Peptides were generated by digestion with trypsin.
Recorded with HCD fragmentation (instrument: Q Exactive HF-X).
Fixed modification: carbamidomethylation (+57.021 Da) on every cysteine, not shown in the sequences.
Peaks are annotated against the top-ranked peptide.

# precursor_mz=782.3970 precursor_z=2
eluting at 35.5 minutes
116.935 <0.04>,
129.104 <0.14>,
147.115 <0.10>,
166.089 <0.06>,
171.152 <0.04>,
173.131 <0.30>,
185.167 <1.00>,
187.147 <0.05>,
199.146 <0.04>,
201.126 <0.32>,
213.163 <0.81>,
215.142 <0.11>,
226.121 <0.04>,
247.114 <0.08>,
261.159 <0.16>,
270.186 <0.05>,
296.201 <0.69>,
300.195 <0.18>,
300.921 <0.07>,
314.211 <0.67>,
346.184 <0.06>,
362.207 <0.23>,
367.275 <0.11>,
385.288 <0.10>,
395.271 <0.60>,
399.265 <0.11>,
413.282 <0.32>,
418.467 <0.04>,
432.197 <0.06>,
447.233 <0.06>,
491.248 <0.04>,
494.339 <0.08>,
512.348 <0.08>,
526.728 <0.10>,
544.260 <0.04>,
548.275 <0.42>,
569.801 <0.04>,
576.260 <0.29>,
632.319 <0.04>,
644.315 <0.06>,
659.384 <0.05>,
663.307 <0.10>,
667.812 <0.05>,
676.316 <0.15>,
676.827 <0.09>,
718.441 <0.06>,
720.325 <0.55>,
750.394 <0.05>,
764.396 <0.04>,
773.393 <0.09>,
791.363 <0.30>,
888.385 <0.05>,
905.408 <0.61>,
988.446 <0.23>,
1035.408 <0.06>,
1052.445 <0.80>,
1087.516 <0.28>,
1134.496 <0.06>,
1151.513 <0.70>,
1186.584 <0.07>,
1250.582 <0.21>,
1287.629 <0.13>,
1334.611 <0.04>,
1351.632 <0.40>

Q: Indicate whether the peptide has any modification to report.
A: Yes, the peptide bears oxidation on M6.

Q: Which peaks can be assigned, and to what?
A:
m/z 147.115: y1 +K
m/z 261.159: y2 +N
m/z 362.207: y3 +T
m/z 491.248: y4 +E
m/z 548.275: y5 +G
m/z 663.307: y6 +D
m/z 720.325: y7 +G
m/z 791.363: y8 +A
m/z 905.408: y9 +N
m/z 1052.445: y10 +M[Oxidation]
m/z 526.728: y10++
m/z 1151.513: y11 +V
m/z 576.260: y11++
m/z 1250.582: y12 +V
m/z 1351.632: y13 +T
m/z 676.316: y13++
m/z 213.163: b2 +VI
m/z 314.211: b3 +T
m/z 413.282: b4 +V
m/z 512.348: b5 +V
m/z 659.384: b6 +M[Oxidation]
m/z 129.104: y1-H2O
m/z 888.385: y9-NH3
m/z 988.446: y10-CH4SO
m/z 1035.408: y10-NH3
m/z 1087.516: y11-CH4SO
m/z 1134.496: y11-NH3
m/z 544.260: y11-CH4SO++
m/z 1186.584: y12-CH4SO
m/z 1287.629: y13-CH4SO
m/z 1334.611: y13-NH3
m/z 667.812: y13-NH3++
m/z 296.201: b3-H2O
m/z 395.271: b4-H2O
m/z 494.339: b5-H2O
m/z 185.167: a2
m/z 385.288: a4
m/z 750.394: precursor-CH4SO++
m/z 773.393: precursor-H2O++
m/z 171.152: VV-CO internal
m/z 173.131: TV-CO internal
m/z 187.147: IT-CO internal
m/z 199.146: VV internal
m/z 201.126: TV internal
m/z 215.142: IT internal
m/z 247.114: VM[Oxidation] internal
m/z 300.195: TVV internal
m/z 346.184: VVM[Oxidation] internal
m/z 432.197: VM[Oxidation]NA internal
m/z 447.233: TVVM[Oxidation] internal

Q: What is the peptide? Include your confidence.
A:
#1 VITVVM[Oxidation]NAGDGETNK (99%)

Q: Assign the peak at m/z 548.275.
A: m/z: 548.275 | Ion: y5 | Description: the last 5 residues (GETNK), charge 1+